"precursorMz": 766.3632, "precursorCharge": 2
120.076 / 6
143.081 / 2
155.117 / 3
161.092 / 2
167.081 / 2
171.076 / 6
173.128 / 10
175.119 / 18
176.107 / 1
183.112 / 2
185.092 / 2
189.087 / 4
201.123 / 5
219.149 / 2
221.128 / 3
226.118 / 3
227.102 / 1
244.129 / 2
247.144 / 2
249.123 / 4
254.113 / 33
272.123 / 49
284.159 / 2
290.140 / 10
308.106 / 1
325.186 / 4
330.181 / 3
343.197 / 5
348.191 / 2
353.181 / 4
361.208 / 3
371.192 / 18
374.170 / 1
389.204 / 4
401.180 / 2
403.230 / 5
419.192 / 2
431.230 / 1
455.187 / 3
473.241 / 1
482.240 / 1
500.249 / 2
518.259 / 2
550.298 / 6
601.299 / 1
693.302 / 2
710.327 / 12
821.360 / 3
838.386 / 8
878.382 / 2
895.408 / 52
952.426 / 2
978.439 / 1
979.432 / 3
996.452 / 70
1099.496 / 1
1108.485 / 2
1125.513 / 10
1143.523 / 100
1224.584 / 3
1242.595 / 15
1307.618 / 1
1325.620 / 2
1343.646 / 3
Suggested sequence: STTVFTGQC[Carbamidomethyl]FIDR - 99%
Modifications: carbamidomethylation on C9; Elemental formula: C66H102N18O22S; Calculated mass: 1530.7137 Da; Matched intensity: 78%; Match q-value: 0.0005; From protein: Avidin (AVD, P02701); Species: Gallus gallus; Observed mass: 1530.712 Da; Cleavage: one end was not made by the enzyme
Peak annotations:
161.09,a2
171.08,b2-H2O
173.13,internal-TV-CO
175.12,y1
183.11,internal-TV-H2O
189.09,b2
201.12,internal-TV
219.15,internal-VF-CO
221.13,internal-FT-CO
247.14,internal-VF
249.12,internal-FT
272.12,b3-H2O
308.11,internal-C[Carbamidomethyl]F
330.18,internal-TVF-H2O
348.19,internal-TVF
361.21,a4
371.19,b4-H2O
389.20,b4
403.23,y3
518.26,b5-H2O
550.30,y4
693.30,y5-NH3
710.33,y5
821.36,y6-NH3
838.39,y6
878.38,y7-NH3
895.41,y7
978.44,y8-H2O
979.43,y8-NH3
996.45,y8
1125.51,y9-H2O
1143.52,y9
1325.62,y11-H2O
1343.65,y11

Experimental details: Species listed for the study: Homo sapiens and Mus musculus. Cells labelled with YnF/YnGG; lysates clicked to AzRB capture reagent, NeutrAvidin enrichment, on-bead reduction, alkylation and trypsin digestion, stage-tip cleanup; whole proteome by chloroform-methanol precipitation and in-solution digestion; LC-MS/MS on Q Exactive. Digestion of the proteins employed trypsin. Spectrometer: Q Exactive.